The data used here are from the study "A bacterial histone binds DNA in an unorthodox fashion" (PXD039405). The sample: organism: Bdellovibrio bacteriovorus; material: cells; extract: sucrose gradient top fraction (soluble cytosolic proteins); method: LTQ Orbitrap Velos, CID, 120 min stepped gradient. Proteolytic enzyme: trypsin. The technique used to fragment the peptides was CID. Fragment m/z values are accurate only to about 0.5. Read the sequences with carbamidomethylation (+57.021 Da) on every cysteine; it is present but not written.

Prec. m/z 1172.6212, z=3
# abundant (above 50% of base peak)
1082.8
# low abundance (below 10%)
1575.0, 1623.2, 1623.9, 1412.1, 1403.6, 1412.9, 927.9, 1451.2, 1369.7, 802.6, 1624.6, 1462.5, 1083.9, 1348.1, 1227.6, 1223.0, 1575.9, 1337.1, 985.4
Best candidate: ASLPPEVQQIEEILDQTVRPGLQGDGGDLDVVK
Reliability: 90%
Matched intensity: 5% | Cleavages seen: 2 of 32 | From protein: Scaffold protein Nfu/NifU N-terminal domain-containing protein (B9G79_17365, A0A1Z3NCK2) | Position in protein: 109-141 | Observed mass: 3514.842 Da
Peak identities: y(26)++ = 1412.1, y(30)++ = 1623.2